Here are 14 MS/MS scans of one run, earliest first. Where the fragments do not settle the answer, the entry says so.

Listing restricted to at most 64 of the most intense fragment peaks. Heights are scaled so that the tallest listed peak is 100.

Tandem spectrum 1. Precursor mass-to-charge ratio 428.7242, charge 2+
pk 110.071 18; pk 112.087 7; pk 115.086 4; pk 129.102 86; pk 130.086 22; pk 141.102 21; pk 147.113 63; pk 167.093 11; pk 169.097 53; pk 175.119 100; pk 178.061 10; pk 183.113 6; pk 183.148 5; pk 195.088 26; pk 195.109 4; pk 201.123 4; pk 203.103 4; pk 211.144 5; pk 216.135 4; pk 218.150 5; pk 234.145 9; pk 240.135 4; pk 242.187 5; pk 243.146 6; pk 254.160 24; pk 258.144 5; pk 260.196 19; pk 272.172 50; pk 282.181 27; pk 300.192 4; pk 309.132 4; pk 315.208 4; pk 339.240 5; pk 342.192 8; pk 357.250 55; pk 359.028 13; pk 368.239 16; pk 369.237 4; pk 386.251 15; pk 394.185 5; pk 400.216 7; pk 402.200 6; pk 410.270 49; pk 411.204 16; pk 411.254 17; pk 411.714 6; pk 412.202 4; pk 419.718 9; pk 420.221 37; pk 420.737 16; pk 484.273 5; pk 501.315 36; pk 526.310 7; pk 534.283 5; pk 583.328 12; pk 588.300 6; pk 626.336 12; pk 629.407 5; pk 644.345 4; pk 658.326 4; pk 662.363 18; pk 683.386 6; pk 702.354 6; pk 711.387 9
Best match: unassigned

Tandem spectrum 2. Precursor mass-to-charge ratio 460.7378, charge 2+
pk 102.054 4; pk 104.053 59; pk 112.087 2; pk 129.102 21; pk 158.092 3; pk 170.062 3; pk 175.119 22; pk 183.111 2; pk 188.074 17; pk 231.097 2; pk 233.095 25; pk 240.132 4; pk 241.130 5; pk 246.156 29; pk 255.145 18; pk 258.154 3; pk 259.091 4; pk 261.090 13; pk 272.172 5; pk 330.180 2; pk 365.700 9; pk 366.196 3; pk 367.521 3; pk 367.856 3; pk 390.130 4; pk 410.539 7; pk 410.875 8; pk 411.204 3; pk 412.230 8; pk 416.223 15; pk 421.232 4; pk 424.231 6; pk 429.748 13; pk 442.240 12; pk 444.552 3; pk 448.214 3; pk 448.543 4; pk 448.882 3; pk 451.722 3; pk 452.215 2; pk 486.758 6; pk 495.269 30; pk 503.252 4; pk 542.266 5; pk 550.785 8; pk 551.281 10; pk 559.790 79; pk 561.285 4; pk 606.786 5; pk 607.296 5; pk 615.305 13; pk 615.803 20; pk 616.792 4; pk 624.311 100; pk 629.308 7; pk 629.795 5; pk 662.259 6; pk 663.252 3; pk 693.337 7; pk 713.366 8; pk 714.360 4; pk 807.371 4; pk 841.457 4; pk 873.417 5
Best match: none found

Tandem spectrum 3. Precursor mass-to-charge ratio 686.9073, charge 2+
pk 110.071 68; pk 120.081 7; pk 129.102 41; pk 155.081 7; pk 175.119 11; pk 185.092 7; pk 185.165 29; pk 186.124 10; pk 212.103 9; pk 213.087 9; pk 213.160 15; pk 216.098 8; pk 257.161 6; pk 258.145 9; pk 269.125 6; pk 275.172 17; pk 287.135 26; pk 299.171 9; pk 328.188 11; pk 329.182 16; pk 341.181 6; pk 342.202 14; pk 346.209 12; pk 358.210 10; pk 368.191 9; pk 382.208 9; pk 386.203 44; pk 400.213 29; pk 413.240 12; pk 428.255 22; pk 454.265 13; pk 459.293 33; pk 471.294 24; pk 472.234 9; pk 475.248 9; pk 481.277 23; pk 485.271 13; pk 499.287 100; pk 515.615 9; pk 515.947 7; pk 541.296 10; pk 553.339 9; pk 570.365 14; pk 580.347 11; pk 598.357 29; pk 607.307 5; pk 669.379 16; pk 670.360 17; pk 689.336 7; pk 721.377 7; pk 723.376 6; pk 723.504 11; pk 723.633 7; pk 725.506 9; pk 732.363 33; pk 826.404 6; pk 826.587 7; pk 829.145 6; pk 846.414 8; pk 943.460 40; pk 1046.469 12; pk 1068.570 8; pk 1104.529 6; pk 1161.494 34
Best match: unidentified
A peptide near this m/z would explain some peaks: VIDCPNPSSGQTR (2+), giving y1 at 175.119 | b2 at 213.160 | b3 at 328.188 | y7 at 732.363 | y9 at 943.460 | y10 at 1046.469 | y11 at 1161.494

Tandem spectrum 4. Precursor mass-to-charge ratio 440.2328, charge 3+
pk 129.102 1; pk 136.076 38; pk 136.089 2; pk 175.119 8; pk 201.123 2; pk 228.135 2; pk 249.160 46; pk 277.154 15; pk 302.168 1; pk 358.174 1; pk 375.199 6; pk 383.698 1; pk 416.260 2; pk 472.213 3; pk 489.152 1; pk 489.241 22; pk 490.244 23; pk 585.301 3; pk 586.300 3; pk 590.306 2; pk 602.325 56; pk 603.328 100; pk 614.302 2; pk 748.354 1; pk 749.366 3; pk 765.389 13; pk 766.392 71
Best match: [Gln->pyro-Glu]-QTLNLYSARGGR (prob. 0.45)
Annotation: y1 at 175.119 | y6 at 603.328 | y6^2 at 302.168 | y7 at 766.392 | y7^2 at 383.698 | y6-NH3 at 586.300 | y7-NH3 at 749.366 | int. LN at 228.135 | immonium Y at 136.076
Probably mixed in: IYLNAER (2+), giving b2 at 277.154 | y3 at 375.199 | y4 at 489.241 | y5 at 602.325 | y6 at 765.389

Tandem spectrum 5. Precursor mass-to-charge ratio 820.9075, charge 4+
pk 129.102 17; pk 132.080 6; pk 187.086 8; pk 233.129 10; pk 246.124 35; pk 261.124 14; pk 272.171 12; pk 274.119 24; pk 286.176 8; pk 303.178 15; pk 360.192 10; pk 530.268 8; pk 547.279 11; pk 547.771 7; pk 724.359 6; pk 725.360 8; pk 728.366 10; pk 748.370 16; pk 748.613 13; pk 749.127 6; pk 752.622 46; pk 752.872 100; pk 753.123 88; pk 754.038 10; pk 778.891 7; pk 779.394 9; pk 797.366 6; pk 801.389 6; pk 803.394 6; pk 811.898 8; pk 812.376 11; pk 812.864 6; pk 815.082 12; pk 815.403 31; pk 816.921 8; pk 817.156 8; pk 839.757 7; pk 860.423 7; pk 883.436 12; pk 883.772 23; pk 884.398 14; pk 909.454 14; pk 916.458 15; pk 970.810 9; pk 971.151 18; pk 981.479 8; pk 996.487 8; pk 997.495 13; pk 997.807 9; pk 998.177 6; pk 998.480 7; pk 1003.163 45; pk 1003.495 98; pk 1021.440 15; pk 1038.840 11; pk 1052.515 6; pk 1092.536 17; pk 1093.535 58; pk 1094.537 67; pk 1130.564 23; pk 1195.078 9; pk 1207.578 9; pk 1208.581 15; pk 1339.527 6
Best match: unidentified

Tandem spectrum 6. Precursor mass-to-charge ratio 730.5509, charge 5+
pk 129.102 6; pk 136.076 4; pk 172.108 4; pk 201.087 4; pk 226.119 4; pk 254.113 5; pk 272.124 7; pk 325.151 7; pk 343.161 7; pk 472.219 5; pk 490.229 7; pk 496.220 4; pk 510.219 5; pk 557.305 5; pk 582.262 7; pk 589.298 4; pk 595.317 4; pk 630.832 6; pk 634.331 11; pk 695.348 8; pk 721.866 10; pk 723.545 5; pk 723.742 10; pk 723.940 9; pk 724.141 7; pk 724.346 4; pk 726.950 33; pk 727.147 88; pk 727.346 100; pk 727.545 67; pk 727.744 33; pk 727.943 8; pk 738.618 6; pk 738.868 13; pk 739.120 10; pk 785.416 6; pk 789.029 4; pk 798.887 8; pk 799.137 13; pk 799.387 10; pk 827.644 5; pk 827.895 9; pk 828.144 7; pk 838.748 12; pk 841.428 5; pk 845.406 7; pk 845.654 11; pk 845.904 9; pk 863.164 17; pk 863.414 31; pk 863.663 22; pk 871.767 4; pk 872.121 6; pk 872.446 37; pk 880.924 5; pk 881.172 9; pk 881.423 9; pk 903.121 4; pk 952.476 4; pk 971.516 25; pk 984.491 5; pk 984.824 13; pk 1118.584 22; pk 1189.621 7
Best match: QAAADGDRNHVNVARAQEAYEDYLQRYPNSAR (prob. 0.60)
Annotation: y10^2 at 634.331 | y21^3 at 838.748 | y22^3 at 871.767 | b18^2 at 952.476 | b3-NH3 at 254.113 | b4-NH3 at 325.151 | b6-H2O at 496.220 | b10-NH3^2 at 510.219 | a2 at 172.108 | p-H2O^5 at 726.950 | p-NH3^5 at 727.147 | immonium Y at 136.076 | p-NH3^5 isotope at 727.346 | p-NH3^5 2nd isotope at 727.545 | p-NH3^5 3rd isotope at 727.744
Probably mixed in: EAAAFVSDISSHVK (2+), giving b2 at 201.087 | b3 at 272.124 | b4 at 343.161 | b5 at 490.229 | y5 at 557.305 | b6 at 589.298 | y7 at 785.416 | y8 at 872.446 | y9 at 971.516 | y10 at 1118.584 | y11 at 1189.621

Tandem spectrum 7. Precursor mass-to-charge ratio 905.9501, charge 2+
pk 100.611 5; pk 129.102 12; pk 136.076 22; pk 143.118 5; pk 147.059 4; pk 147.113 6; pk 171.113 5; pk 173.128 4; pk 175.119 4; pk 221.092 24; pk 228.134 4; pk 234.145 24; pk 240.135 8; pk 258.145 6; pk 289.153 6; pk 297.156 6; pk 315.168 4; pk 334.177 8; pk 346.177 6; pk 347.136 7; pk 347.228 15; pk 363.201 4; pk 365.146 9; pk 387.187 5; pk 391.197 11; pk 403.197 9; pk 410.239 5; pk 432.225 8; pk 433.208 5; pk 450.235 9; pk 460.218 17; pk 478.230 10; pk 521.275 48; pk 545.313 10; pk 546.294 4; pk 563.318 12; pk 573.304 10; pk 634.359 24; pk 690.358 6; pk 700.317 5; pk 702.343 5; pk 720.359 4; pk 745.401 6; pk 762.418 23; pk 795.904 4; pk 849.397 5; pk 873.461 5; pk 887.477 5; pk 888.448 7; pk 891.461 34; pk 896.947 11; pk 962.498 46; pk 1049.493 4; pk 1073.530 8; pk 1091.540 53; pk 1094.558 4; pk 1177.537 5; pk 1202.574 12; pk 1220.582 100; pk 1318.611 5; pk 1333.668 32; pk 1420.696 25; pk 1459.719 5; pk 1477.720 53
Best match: no confident match

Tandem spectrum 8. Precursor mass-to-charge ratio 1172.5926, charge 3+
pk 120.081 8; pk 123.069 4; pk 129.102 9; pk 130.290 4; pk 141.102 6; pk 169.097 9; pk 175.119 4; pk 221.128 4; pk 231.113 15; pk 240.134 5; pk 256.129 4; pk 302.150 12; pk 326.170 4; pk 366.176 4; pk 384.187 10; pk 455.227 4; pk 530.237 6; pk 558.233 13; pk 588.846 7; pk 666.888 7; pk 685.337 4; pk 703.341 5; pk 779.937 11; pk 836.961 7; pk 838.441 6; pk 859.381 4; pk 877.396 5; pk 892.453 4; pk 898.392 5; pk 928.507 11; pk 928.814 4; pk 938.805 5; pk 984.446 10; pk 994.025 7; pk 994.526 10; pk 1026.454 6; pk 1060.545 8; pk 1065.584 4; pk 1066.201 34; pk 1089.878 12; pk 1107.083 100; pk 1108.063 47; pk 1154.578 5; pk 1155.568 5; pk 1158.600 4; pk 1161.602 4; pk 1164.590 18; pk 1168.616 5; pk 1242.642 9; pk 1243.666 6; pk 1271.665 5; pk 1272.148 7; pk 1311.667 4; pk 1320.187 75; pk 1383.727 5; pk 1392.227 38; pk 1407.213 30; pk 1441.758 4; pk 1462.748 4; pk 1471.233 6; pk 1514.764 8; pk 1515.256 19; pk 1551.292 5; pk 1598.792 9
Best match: unassigned

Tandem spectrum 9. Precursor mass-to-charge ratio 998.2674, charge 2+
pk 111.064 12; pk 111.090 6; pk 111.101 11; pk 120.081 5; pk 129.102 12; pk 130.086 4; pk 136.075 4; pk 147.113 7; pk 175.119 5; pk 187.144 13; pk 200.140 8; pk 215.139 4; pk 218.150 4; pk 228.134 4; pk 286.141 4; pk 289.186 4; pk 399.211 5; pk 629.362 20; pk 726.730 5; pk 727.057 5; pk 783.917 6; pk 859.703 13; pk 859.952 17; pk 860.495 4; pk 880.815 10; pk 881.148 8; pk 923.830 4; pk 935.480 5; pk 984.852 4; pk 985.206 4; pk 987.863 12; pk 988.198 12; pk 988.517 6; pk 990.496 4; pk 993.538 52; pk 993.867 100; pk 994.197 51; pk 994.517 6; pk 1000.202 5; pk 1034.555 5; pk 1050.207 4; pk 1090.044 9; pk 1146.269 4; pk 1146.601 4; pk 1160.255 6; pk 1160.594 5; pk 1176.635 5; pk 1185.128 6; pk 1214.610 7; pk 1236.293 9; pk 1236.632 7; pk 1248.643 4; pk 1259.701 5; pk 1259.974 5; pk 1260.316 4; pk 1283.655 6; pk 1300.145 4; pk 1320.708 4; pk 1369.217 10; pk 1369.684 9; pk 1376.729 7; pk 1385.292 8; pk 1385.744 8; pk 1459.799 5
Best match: no confident match

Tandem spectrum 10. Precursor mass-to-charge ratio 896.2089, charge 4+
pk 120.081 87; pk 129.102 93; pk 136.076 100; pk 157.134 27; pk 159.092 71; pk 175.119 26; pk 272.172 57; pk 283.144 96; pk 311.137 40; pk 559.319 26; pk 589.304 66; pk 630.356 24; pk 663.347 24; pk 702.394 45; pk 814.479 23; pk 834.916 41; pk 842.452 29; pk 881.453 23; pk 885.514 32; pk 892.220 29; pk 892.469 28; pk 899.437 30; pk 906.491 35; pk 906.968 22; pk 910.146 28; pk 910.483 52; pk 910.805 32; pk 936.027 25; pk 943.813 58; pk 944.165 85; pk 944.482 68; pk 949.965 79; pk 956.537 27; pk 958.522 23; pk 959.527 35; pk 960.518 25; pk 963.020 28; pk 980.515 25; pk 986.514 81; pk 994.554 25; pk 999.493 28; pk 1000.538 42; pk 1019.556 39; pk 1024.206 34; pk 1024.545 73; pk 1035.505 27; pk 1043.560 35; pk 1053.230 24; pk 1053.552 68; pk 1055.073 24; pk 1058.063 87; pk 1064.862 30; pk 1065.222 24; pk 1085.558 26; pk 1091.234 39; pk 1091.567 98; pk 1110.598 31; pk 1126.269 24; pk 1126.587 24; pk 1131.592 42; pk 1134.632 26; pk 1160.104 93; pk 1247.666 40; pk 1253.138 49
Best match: YFNSLQTSETFSWLRDKTASFIEKLGGTQAR (prob. 0.90)
Precursor error: +3.2 ppm
Intensity explained: 39%
From protein: 1-deoxy-D-xylulose-5-phosphate synthase (dxs, B2UMV1)
Residues the ladder does not order: Y1-F2, S8-I22, E23-K24, G26-A30
Annotation: y1 at 175.119 | y6 at 589.304 | y7 at 702.394 | y9 at 959.527 | y24^3 at 910.146 | y25^3 at 943.813 | y26^3 at 986.514 | y27^3 at 1024.206 | y28^3 at 1053.230 | y29^3 at 1091.234 | b2 at 311.137 | y22-H2O^2 at 1247.666 | a2 at 283.144 | immonium F at 120.081 | immonium Y at 136.076 | immonium W at 159.092 | y24^3 isotope at 910.483 | y27^3 isotope at 1024.545 | y29^3 isotope at 1091.567

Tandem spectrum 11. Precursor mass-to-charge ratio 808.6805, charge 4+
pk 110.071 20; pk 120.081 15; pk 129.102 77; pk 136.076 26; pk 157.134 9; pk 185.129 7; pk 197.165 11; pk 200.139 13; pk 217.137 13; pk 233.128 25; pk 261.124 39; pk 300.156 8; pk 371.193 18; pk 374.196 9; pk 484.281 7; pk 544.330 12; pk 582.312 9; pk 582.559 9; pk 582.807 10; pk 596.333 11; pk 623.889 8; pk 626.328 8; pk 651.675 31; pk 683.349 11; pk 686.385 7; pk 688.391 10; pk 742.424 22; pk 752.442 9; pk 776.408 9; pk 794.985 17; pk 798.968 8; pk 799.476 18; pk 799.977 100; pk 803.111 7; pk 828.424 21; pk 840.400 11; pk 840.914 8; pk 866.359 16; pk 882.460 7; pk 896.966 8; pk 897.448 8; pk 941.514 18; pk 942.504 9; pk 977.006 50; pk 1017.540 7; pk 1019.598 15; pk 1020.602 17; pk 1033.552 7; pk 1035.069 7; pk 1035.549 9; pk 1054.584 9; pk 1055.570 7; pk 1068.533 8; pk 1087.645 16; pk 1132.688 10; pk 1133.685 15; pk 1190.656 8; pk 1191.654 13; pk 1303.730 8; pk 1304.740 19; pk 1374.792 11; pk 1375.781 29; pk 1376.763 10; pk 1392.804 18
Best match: no peptide assigned

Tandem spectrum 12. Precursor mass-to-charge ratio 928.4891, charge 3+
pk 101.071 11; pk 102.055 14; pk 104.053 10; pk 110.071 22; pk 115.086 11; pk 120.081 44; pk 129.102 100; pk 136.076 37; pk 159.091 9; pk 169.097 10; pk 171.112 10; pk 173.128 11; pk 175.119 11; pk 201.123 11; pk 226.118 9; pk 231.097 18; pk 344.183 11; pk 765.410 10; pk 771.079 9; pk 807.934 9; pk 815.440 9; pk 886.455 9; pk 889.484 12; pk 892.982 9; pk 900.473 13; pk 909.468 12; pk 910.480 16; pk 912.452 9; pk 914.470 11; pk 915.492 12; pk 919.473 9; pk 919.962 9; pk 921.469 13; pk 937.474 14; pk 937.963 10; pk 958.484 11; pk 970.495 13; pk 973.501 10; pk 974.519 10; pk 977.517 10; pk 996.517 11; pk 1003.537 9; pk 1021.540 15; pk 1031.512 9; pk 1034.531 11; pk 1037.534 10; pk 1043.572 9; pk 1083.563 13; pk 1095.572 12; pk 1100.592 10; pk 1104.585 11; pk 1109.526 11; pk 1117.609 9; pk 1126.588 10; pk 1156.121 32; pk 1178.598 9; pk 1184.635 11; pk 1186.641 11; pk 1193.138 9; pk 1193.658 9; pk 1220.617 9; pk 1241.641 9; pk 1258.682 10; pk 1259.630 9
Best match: none found

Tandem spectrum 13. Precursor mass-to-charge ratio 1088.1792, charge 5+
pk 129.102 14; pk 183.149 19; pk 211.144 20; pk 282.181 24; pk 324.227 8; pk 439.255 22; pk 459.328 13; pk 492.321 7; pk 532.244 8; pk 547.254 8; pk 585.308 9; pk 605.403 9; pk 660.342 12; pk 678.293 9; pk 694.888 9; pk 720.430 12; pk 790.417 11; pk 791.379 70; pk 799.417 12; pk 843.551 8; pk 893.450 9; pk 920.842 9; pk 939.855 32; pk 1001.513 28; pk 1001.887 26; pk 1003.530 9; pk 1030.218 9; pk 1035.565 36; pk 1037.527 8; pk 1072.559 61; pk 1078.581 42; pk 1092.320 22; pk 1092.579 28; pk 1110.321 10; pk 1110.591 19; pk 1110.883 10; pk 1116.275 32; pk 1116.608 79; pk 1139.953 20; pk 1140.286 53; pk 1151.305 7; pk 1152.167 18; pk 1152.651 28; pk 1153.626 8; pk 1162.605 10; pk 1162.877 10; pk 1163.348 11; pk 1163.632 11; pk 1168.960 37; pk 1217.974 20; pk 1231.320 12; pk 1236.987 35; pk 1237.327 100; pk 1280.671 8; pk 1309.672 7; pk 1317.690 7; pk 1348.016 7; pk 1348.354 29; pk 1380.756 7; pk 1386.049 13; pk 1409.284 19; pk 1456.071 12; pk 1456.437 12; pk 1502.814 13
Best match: no peptide assigned

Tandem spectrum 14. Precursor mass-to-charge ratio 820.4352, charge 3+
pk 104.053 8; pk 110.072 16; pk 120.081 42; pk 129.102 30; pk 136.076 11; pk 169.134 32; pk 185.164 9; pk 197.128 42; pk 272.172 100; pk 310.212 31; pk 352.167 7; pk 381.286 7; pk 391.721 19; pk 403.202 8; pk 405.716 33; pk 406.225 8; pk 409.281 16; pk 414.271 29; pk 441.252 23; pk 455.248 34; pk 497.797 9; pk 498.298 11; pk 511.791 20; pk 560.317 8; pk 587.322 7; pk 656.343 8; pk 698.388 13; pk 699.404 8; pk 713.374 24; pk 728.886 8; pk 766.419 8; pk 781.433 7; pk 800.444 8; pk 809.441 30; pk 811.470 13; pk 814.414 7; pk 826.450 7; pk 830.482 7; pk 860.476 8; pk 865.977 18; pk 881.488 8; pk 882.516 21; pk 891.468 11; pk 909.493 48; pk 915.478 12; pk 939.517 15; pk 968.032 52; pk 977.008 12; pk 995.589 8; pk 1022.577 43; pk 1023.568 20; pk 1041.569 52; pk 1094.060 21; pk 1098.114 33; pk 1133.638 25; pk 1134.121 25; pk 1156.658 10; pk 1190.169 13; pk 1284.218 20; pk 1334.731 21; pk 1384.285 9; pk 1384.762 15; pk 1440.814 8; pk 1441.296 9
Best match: unassigned
A peptide near this m/z would explain some peaks: VKHSGGFPVIPVIVTGMLALFGFLGYQILKDKEEPVAK (5+), giving y4 at 414.271 | b7 at 713.374 | b9 at 909.493 | y8 at 915.478 | b10 at 1022.577 | y10 at 1156.658

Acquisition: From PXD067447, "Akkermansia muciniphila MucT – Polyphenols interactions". Organism of origin: Akkermansia muciniphila ATCC BAA-835. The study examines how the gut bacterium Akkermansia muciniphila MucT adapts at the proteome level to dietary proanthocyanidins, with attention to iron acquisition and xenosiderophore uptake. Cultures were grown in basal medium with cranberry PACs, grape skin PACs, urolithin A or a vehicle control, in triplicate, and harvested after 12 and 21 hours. Sample details: strain: MucT (ATCC BAA-835); material: cells; medium: basal medium; treatment: vehicle control; time: 21 h. Cleavage enzyme: trypsin. Acquisition details: instrument Orbitrap Exploris 480, fragmentation HCD.